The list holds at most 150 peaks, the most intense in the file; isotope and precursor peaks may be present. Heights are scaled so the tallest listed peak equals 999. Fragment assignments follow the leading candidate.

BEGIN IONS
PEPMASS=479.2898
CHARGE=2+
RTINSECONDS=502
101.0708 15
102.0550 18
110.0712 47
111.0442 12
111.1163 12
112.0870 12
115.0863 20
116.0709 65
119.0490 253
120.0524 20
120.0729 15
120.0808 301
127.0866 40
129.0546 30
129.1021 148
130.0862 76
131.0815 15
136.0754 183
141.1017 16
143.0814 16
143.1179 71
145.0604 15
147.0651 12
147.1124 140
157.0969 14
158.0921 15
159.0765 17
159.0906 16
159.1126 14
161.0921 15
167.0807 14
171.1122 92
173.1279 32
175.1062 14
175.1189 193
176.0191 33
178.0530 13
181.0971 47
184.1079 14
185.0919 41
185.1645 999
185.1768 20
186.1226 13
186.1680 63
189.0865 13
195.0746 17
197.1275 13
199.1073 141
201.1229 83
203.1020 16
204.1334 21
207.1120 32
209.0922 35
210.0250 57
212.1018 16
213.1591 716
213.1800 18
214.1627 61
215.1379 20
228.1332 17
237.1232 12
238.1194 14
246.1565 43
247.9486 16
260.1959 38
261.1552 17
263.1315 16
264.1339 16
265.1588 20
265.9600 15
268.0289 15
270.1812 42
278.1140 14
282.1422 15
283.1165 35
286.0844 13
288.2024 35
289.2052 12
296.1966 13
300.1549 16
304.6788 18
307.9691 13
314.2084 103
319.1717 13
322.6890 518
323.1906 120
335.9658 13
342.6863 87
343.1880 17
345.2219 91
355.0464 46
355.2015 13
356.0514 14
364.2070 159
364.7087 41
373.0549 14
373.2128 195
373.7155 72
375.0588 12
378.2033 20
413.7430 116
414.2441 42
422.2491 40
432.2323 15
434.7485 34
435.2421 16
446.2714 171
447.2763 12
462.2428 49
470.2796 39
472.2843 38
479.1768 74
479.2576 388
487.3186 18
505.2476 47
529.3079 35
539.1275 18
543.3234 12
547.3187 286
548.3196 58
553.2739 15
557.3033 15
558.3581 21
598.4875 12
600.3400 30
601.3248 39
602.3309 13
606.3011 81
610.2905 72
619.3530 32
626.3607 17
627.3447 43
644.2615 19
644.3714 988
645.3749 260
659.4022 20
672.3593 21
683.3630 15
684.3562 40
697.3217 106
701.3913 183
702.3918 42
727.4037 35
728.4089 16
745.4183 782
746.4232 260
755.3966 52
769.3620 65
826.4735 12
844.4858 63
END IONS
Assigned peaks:
112.0870: imm R-NH3
143.1179: int. VA-CO
158.0921: y1-NH3
171.1122: int. VA
173.1279: int. VT-CO
175.1062: int. TT-CO
175.1189: y1
181.0971: int. TP-H2O
185.0919: int. TT-H2O
185.1645: a2
186.1680: a2 isotope
199.1073: int. TP
201.1229: int. VT
203.1020: int. TT
213.1591: b2
214.1627: b2 isotope
246.1565: y2
265.1588: y5-H2O++
282.1422: int. TPT-H2O
296.1966: b3-H2O
300.1549: int. TPT
314.2084: b3
322.6890: y6++
323.1906: y6++ isotope
345.2219: y3
364.2070: y7-H2O++
364.7087: y7-H2O++ isotope
373.2128: y7++
373.7155: y7++ isotope
413.7430: y8-H2O++
414.2441: y8-H2O++ isotope
446.2714: y4
447.2763: y4 isotope
470.2796: p-H2O++
529.3079: y5-H2O
547.3187: y5
548.3196: y5 isotope
626.3607: y6-H2O
627.3447: y6-NH3
644.3714: y6
645.3749: y6 isotope
727.4037: y7-H2O
728.4089: y7-H2O isotope
745.4183: y7
746.4232: y7 isotope
826.4735: y8-H2O
844.4858: y8
Assignment: LVTPTTVAR
Match probability: 99%
PTMs: none; Calculated monoisotopic mass: 956.5655 Da; Intensity explained: 64%; Bonds covered: 8 of 8; Order not fixed by the main ion series: none

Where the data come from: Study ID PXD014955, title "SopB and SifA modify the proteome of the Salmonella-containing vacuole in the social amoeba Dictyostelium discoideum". The study's record names Dictyostelium discoideum and Salmonella enterica subsp. enterica serovar Typhimurium str. 14028S. The sample: fraction: gel slice 1. Proteins were digested with trypsin. Spectra were recorded on Q Exactive using HCD fragmentation.